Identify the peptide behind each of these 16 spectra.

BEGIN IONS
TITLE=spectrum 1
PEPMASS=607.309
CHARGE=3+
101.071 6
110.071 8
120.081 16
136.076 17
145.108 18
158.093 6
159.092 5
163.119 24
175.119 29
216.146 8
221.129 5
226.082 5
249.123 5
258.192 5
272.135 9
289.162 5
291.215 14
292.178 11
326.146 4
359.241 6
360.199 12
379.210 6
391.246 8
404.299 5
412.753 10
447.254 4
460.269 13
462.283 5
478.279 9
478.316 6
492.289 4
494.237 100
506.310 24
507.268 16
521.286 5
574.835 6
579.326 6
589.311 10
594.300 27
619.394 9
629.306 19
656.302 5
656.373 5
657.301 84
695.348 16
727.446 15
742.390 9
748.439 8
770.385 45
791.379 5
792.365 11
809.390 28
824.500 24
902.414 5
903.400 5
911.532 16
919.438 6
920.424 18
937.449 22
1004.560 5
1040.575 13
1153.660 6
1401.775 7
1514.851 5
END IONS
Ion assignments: 175.12 is y1 +R, 289.16 is y2 +N, 360.20 is y3 +A, 507.27 is y4 +F, 594.30 is y5 +S, 695.35 is y6 +T, 809.39 is y7 +N, 937.45 is y8 +Q, 216.15 is b1 +(itraq4)-A, 379.21 is b2 +Y, 494.24 is b3 +D, 657.30 is b4 +Y, 770.39 is b5 +L, 158.09 is y1-NH3, 272.14 is y2-NH3, 791.38 is y7-H2O, 792.37 is y7-NH3, 919.44 is y8-H2O, 920.42 is y8-NH3, 629.31 is a4, 742.39 is a5, 101.07 is immonium Q, 120.08 is immonium F, 136.08 is immonium Y, 145.11 is tag ion
Peptide call: (itraq4)-AYDYLIQNTSFANR [0.99]

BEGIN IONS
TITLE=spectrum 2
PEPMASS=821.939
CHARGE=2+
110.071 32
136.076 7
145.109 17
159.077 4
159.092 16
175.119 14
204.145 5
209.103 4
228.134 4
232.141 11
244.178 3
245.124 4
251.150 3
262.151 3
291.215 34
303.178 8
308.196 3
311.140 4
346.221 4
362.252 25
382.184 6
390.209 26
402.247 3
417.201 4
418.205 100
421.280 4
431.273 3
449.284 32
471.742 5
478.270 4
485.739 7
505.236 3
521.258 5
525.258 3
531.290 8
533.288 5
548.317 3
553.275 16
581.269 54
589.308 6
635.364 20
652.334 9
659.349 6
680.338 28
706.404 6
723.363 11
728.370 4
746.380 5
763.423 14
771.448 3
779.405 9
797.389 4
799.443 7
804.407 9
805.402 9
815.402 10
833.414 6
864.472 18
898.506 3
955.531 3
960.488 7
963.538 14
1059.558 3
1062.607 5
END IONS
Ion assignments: 291.22 is y1 +K(itraq4), 362.25 is y2 +A, 449.28 is y3 +S, 635.36 is y4 +W, 706.40 is y5 +A, 763.42 is y6 +G, 864.47 is y7 +T, 963.54 is y8 +V, 1062.61 is y9 +V, 232.14 is b1 +(itraq4)-S, 303.18 is b2 +A, 418.21 is b3 +D, 581.27 is b4 +Y, 680.34 is b5 +V, 779.41 is b6 +V, 431.27 is y3-H2O, 204.15 is a1, 390.21 is a3, 553.28 is a4, 159.08 is internal TG, 136.08 is immonium Y, 159.09 is immonium W, 145.11 is tag ion
Peptide call: (itraq4)-SADYVVTGAWSAK(itraq4) [0.99]

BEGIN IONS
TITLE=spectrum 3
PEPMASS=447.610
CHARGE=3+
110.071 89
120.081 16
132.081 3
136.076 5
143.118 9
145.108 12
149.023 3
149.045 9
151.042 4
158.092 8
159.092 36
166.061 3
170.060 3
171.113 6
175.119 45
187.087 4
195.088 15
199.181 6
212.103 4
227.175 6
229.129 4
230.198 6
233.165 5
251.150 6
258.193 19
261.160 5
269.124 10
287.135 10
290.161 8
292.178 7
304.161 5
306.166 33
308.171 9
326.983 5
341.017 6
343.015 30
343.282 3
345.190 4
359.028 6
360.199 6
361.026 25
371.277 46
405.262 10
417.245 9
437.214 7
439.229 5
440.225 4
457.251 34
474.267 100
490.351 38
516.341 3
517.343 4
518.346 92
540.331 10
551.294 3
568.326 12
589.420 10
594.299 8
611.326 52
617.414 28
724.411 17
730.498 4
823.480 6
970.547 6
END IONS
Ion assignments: 175.12 is y1 +R, 304.16 is y2 +E, 417.25 is y3 +L, 474.27 is y4 +G, 611.33 is y5 +H, 306.17 is y5 2+, 724.41 is y6 +L, 823.48 is y7 +V, 970.55 is y8 +F, 258.19 is b1 +(itraq4)-L, 371.28 is b2 +L, 518.35 is b3 +F, 617.41 is b4 +V, 730.50 is b5 +L, 158.09 is y1-NH3, 287.14 is y2-NH3, 594.30 is y5-NH3, 230.20 is a1, 343.28 is a2, 490.35 is a3, 589.42 is a4, 143.12 is internal GL-CO, 171.11 is internal GL, 195.09 is internal HG, 233.17 is internal LF-CO, 251.15 is internal LH, 261.16 is internal LF, 308.17 is internal LHG, 437.21 is internal HGLE, 110.07 is immonium H, 120.08 is immonium F, 145.11 is tag ion
Peptide call: (itraq4)-LLFVLHGLER [0.99]

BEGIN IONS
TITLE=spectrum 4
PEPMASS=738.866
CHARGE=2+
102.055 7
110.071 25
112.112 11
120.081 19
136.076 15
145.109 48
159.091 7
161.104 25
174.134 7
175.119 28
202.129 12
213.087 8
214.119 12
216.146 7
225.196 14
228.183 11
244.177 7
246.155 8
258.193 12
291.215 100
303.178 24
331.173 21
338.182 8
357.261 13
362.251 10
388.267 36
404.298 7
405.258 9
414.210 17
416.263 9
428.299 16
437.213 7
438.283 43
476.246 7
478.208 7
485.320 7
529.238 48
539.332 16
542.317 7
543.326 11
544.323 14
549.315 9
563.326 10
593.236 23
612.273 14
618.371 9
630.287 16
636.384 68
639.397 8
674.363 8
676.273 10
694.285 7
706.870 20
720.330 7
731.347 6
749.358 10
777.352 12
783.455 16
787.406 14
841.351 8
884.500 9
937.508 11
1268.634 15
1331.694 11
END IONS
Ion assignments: 291.22 is y1 +K(itraq4), 438.28 is y2 +F, 539.33 is y3 +T, 636.38 is y4 +P, 783.46 is y5 +F, 884.50 is y6 +T, 202.13 is b1 +(itraq4)-G, 331.17 is b2 +E, 478.21 is b3 +M(ox), 593.24 is b4 +D, 694.29 is b5 +T, 841.35 is b6 +F, 618.37 is y4-H2O, 414.21 is b3-CH4SO, 529.24 is b4-CH4SO, 630.29 is b5-CH4SO, 676.27 is b5-H2O, 777.35 is b6-CH4SO, 174.13 is a1, 303.18 is a2, 706.87 is precursor-CH4SO 2+, 102.06 is immonium E, 120.08 is immonium F, 145.11 is tag ion
Peptide call: (itraq4)-GEM(ox)DTFPTFK(itraq4) [0.99]

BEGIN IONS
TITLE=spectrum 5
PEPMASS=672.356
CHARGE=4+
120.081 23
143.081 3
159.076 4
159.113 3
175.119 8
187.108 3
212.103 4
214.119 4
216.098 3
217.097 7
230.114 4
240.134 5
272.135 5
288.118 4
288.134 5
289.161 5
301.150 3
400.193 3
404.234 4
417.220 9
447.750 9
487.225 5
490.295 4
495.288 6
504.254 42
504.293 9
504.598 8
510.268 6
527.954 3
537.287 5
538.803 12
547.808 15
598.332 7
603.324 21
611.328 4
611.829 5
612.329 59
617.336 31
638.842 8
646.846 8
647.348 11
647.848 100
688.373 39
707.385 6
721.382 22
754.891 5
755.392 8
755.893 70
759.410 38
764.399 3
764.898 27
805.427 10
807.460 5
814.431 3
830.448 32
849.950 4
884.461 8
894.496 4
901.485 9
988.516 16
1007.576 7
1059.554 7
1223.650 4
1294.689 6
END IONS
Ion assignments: 175.12 is y1 +R, 289.16 is y2 +N, 417.22 is y3 +Q, 504.25 is y4 +S, 617.34 is y5 +L, 688.37 is y6 +A, 759.41 is y7 +A, 830.45 is y8 +A, 901.49 is y9 +A, 988.52 is y10 +S, 1059.55 is y11 +A, 807.46 is b4, 404.23 is b4 2+, 894.50 is b5 +S, 447.75 is b5 2+, 1007.58 is b6 +L, 504.29 is b6 2+, 547.81 is b7 2+ +S, 1223.65 is b8 +E, 612.33 is b8 2+, 1294.69 is b9 +A, 647.85 is b9 2+, 721.38 is b10 2+ +F, 764.90 is b11 2+ +S, 814.43 is b12 2+ +V, 849.95 is b13 2+ +A, 272.14 is y2-NH3, 400.19 is y3-NH3, 487.23 is y4-NH3, 884.46 is y9-NH3, 495.29 is b6-H2O 2+, 538.80 is b7-H2O 2+, 603.32 is b8-H2O 2+, 638.84 is b9-H2O 2+, 755.89 is b11-H2O 2+, 805.43 is b12-H2O 2+, 143.08 is internal AA, 159.08 is internal AS, 159.11 is internal SV-CO, 187.11 is internal SV, 212.10 is internal ASA-H2O, 214.12 is internal AAA, 216.10 is internal SQ, 230.11 is internal ASA, 288.12 is internal SEA, 301.15 is internal ASAA, 120.08 is immonium F
Peptide call: (itraq4)-K(itraq4)NFESLSEAFSVASAAAALSQNR [0.99]

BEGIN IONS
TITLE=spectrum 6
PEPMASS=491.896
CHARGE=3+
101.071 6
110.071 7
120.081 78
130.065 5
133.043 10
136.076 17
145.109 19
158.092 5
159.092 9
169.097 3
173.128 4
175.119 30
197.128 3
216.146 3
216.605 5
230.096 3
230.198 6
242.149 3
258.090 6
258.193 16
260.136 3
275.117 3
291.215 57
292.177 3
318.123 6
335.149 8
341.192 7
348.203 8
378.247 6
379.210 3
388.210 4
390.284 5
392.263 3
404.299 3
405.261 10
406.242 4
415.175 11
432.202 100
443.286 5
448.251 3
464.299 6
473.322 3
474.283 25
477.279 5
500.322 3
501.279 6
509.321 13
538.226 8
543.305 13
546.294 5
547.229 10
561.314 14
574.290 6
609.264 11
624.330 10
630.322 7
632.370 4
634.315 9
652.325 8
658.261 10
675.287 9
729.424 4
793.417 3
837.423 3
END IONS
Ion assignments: 175.12 is y1 +R, 335.15 is y2 +C(cam), 432.20 is y3 +P, 216.61 is y3 2+, 547.23 is y4 +D, 675.29 is y5 +Q, 258.19 is b1 +(itraq4)-L, 405.26 is b2 +F, 652.33 is b4 +SC(cam), 158.09 is y1-NH3, 318.12 is y2-NH3, 415.18 is y3-NH3, 658.26 is y5-NH3, 474.28 is b3-H2O, 634.32 is b4-H2O, 230.20 is a1, 464.30 is a3, 624.33 is a4, 230.10 is internal PC(cam)-CO, 258.09 is internal PC(cam), 101.07 is immonium Q, 120.08 is immonium F, 133.04 is immonium C(cam), 145.11 is tag ion
Peptide call: (itraq4)-LFSC(cam)FQDPC(cam)R [0.99]

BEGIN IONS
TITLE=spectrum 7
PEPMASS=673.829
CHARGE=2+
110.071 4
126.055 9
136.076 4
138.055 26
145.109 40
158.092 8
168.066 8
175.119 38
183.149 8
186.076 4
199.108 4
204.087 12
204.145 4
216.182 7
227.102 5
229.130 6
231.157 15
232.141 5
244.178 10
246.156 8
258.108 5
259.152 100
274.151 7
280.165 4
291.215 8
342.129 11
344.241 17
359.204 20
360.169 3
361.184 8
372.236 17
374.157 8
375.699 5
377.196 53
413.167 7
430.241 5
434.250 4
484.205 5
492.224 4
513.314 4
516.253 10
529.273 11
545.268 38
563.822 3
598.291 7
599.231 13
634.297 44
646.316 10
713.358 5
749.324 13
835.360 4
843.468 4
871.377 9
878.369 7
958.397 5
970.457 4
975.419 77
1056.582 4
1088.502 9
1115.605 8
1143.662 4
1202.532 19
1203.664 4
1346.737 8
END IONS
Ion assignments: 175.12 is y1 +R, 246.16 is y2 +A, 377.20 is y3 +M, 492.22 is y4 +D, 634.30 is y6 +AA, 749.32 is y7 +D, 878.37 is y8 +E, 975.42 is y9 +P, 1088.50 is y10 +I, 259.15 is b1 +(itraq4)-N, 372.24 is b2 +I, 713.36 is b5 +PED, 970.46 is b8 +AAD, 158.09 is y1-NH3, 229.13 is y2-NH3, 360.17 is y3-NH3, 958.40 is y9-NH3, 231.16 is a1, 344.24 is a2, 199.11 is internal PE-CO, 227.10 is internal PE, 258.11 is internal DAA, 342.13 is internal PED, 413.17 is internal PEDA, 484.21 is internal PEDAA, 599.23 is internal PEDAAD, 145.11 is tag ion
Peptide call: (itraq4)-NIPEDAADMAR [0.99]

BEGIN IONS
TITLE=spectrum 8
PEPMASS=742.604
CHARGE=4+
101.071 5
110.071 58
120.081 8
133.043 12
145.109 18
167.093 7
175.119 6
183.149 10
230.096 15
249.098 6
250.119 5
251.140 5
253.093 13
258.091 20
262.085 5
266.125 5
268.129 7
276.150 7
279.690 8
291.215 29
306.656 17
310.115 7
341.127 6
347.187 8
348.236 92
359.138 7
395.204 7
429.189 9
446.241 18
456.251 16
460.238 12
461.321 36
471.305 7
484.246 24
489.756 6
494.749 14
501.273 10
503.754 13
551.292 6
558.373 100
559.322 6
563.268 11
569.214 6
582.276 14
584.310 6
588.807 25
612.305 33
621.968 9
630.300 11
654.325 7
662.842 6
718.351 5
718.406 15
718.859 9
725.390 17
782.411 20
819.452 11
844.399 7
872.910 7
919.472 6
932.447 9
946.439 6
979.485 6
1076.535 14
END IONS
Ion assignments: 291.22 is y1 +K(itraq4), 348.24 is y2 +G, 461.32 is y3 +L, 558.37 is y4 +P, 279.69 is y4 2+, 718.41 is y5 +C(cam), 819.45 is y6 +T, 979.49 is y7 +C(cam), 1076.54 is y8 +P, 276.15 is b1 +(itraq4)-M, 347.19 is b2 +A, 484.25 is b3 +H, 612.31 is b4 +Q, 306.66 is b4 2+, 725.39 is b5 +L, 782.41 is b6 +G, 919.47 is b7 +H, 460.24 is b7 2+, 503.75 is b8 2+ +S, 588.81 is b10 2+ +LG, 654.33 is b11 2+ +M, 718.35 is b12 2+ +Q, 844.40 is b14 2+ +HD, 563.27 is b14 3+, 872.91 is b15 2+ +G, 582.28 is b15 3+, 946.44 is b16 2+ +F, 494.75 is b8-H2O 2+, 551.29 is b9-H2O 2+, 456.25 is a3, 584.31 is a4, 230.10 is internal PC(cam)-CO, 253.09 is internal HD, 258.09 is internal PC(cam), 262.09 is internal C(cam)T, 266.13 is internal HQ, 310.12 is internal HDG, 341.13 is internal PC(cam)T-H2O, 359.14 is internal PC(cam)T, 395.20 is internal LGHS, 101.07 is immonium Q, 110.07 is immonium H, 120.08 is immonium F, 133.04 is immonium C(cam), 145.11 is tag ion
Peptide call: (itraq4)-MAHQLGHSLGMQHDGFPC(cam)TC(cam)PLGK(itraq4) [0.99]

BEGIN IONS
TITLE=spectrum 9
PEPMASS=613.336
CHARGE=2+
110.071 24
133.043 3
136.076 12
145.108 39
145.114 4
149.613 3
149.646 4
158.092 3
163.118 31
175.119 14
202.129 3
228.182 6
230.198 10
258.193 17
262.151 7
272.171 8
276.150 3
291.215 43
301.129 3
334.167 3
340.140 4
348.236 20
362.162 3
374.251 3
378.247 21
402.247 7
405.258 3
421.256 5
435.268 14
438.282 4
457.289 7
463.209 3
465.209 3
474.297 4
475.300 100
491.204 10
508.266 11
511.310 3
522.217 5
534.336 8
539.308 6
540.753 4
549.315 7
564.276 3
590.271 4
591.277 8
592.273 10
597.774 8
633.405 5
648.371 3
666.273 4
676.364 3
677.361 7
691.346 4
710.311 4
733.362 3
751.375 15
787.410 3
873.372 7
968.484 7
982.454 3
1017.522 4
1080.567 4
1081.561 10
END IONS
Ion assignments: 291.22 is y1 +K(itraq4), 378.25 is y2 +S, 475.30 is y3 +P, 677.36 is y5 +SD, 968.48 is y7 +YQ, 258.19 is b1 +(itraq4)-L, 421.26 is b2 +Y, 549.32 is b3 +Q, 751.38 is b5 +SD, 457.29 is y3-H2O, 787.41 is y6-H2O, 733.36 is b5-H2O, 230.20 is a1, 136.08 is immonium Y, 145.11 is tag ion
Peptide call: (itraq4)-LYQSDPSK(itraq4) [0.99]

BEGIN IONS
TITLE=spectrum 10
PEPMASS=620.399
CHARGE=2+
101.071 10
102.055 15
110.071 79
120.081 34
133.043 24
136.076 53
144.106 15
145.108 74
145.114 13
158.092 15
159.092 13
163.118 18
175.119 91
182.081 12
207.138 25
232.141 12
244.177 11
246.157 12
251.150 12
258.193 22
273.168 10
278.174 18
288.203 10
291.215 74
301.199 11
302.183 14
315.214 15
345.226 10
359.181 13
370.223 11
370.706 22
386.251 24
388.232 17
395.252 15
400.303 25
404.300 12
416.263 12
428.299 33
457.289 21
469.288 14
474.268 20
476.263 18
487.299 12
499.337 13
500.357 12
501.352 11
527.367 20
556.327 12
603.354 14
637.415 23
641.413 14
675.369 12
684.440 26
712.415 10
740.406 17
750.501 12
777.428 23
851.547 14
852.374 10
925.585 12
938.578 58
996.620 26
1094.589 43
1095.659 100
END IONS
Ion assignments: 175.12 is y1 +R, 684.44 is y6, 925.59 is y9 +AAV, 996.62 is y10 +A, 244.18 is b1 +(itraq4)-V, 315.21 is b2 +A, 386.25 is b3 +A, 457.29 is b4 +A, 158.09 is y1-NH3, 145.11 is tag ion
Peptide call: (itraq4)-VAAAVPVIISR [0.98]

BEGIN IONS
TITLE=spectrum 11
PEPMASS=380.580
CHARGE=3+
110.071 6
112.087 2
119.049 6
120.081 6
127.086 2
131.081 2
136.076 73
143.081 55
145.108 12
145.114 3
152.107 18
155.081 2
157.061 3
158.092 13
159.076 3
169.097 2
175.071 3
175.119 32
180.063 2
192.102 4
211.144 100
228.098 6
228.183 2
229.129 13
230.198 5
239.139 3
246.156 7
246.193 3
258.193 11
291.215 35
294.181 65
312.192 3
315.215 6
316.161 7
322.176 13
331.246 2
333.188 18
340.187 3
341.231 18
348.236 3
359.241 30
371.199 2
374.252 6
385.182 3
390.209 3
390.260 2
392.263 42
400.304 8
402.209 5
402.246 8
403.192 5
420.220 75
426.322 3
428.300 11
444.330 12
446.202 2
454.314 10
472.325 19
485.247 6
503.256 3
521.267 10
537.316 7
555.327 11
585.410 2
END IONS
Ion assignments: 291.22 is y1 +K(itraq4), 392.26 is y2 +T, 555.33 is y3 +Y, 258.19 is b1 +(itraq4)-L, 359.24 is b2 +T, 472.33 is b3 +I, 585.41 is b4 +L, 374.25 is y2-H2O, 537.32 is y3-H2O, 341.23 is b2-H2O, 454.31 is b3-H2O, 230.20 is a1, 331.25 is a2, 444.33 is a3, 136.08 is immonium Y, 145.11 is tag ion
Peptide call: (itraq4)-LTILYTK(itraq4) [0.98]

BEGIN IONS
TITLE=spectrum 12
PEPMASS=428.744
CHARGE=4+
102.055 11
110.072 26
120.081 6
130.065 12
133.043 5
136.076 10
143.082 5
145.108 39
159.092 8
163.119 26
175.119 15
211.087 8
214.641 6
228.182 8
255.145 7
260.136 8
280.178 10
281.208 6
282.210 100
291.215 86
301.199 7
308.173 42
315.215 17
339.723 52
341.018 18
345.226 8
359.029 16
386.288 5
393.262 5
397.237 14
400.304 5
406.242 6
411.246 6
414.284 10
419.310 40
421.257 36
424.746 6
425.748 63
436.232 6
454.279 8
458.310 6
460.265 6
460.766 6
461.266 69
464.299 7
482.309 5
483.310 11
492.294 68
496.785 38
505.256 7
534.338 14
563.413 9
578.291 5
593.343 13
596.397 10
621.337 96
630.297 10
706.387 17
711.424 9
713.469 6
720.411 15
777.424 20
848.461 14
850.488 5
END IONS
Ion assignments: 291.22 is y1 +K(itraq4), 563.41 is y2 +K(itraq4), 282.21 is y2 2+, 339.72 is y3 2+ +D, 397.24 is y4 2+ +D, 850.49 is y5 +G, 425.75 is y5 2+, 461.27 is y6 2+ +A, 496.79 is y7 2+ +A, 308.17 is b1 +(itraq4)-Y, 421.26 is b2 +L, 492.29 is b3 +A, 621.34 is b4 +E, 720.41 is b5 +V, 280.18 is a1, 393.26 is a2, 464.30 is a3, 593.34 is a4, 143.08 is internal AA, 102.06 is immonium E, 136.08 is immonium Y, 145.11 is tag ion
Peptide call: (itraq4)-YLAEVAAGDDK(itraq4)K(itraq4) [0.99]

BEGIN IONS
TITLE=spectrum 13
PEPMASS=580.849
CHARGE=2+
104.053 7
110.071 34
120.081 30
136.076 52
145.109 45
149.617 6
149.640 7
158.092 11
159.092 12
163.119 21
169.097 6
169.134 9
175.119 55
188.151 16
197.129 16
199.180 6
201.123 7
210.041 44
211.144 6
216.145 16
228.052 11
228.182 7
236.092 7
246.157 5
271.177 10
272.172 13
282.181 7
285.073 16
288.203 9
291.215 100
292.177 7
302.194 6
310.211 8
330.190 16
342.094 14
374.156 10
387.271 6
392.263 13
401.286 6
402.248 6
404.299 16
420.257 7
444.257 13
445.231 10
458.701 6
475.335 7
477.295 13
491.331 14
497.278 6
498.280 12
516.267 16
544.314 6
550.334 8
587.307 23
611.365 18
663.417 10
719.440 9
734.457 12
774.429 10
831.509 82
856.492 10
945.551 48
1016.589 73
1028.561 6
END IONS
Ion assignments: 175.12 is y1 +R, 288.20 is y2 +L, 387.27 is y3 +V, 550.33 is y4 +Y, 663.42 is y5 +L, 734.46 is y6 +A, 831.51 is y7 +P, 945.55 is y8 +N, 216.15 is b1 +(itraq4)-A, 330.19 is b2 +N, 498.28 is b4 +PA, 611.37 is b5 +L, 774.43 is b6 +Y, 158.09 is y1-NH3, 271.18 is y2-NH3, 188.15 is a1, 302.19 is a2, 282.18 is internal PAL, 544.31 is internal PALYV, 136.08 is immonium Y, 145.11 is tag ion
Peptide call: (itraq4)-ANPALYVLR [0.99]

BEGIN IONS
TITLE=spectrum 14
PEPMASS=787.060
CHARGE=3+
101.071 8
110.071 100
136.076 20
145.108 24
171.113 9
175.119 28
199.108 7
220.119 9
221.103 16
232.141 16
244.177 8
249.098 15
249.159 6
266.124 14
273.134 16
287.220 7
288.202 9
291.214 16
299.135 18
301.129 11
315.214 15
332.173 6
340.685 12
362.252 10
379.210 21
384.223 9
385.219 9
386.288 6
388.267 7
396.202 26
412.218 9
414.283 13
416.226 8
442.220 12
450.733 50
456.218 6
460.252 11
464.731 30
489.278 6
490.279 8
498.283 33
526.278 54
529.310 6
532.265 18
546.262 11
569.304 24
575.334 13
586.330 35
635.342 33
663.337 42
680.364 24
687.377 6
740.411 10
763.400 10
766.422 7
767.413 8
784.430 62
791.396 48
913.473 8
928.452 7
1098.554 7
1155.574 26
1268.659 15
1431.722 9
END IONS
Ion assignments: 175.12 is y1 +R, 288.20 is y2 +I, 489.28 is y4 +SN, 586.33 is y5 +P, 687.38 is y6 +T, 784.43 is y7 +P, 913.47 is y8 +E, 1098.55 is y10 +GQ, 1155.57 is y11 +G, 1268.66 is y12 +L, 1431.72 is y13 +Y, 232.14 is b1 +(itraq4)-S, 379.21 is b2 +F, 526.28 is b3 +F, 663.34 is b4 +H, 332.17 is b4 2+, 791.40 is b5 +Q, 396.20 is b5 2+, 928.45 is b6 +H, 464.73 is b6 2+, 546.26 is b7 2+ +Y, 385.22 is y3-NH3, 569.30 is y5-NH3, 766.42 is y7-H2O, 456.22 is b6-NH3 2+, 498.28 is a3, 635.34 is a4, 763.40 is a5, 171.11 is internal LG, 199.11 is internal PT, 266.12 is internal HQ, 273.13 is internal HY-CO, 299.14 is internal PSN, 301.13 is internal HY, 412.22 is internal PSNI, 101.07 is immonium Q, 110.07 is immonium H, 136.08 is immonium Y, 145.11 is tag ion
Peptide call: (itraq4)-SFFHQHYLGGQEPTPSNIR [0.99]

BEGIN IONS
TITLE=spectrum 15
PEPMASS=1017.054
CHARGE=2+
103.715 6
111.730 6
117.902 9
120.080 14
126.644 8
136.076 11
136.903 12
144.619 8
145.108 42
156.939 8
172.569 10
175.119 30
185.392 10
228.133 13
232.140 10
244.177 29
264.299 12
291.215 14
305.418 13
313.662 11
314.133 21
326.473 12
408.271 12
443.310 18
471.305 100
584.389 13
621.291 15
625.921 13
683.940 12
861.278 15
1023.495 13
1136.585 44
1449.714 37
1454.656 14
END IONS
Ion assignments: 175.12 is y1 +R, 232.14 is y2 +G, 1023.50 is y9, 1136.59 is y10 +L, 1449.71 is y13 +PTD, 244.18 is b1 +(itraq4)-V, 471.31 is b3 +LN, 584.39 is b4 +L, 443.31 is a3, 228.13 is internal LN, 314.13 is internal PTD, 120.08 is immonium F, 145.11 is tag ion
Peptide call: (itraq4)-VLNLPTDLFNSVMNVGR [0.90]

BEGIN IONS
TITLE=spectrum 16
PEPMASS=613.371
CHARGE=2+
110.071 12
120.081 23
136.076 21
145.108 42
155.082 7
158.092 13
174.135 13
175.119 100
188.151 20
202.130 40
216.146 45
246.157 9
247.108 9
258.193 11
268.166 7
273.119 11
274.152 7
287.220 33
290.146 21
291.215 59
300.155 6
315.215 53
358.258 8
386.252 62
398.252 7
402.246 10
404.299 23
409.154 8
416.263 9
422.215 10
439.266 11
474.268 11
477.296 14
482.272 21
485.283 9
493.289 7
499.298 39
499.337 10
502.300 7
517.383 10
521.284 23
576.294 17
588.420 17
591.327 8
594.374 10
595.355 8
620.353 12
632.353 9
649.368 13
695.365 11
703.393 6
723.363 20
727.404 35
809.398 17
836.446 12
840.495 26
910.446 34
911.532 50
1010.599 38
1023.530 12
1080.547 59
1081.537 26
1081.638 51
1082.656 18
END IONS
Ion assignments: 175.12 is y1 +R, 402.25 is y4 +GLG, 499.30 is y5 +P, 727.40 is y7 +DL, 840.50 is y8 +I, 911.53 is y9 +A, 1010.60 is y10 +V, 216.15 is b1 +(itraq4)-A, 315.22 is b2 +V, 386.25 is b3 +A, 499.34 is b4 +I, 158.09 is y1-NH3, 482.27 is y5-NH3, 595.36 is y6-NH3, 188.15 is a1, 287.22 is a2, 358.26 is a3, 155.08 is internal PG, 268.17 is internal LPG, 300.16 is internal AID, 145.11 is tag ion
Peptide call: (itraq4)-AVAIDLPGLGR [0.99]

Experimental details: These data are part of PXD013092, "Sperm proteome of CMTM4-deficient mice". The biological material was derived from Mus musculus. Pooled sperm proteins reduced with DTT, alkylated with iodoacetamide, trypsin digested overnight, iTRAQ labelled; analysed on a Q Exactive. The sample: material: sperm; itraq mix: Cmtm4 knockout and wild type. The sample was digested using trypsin. Spectra from Q Exactive.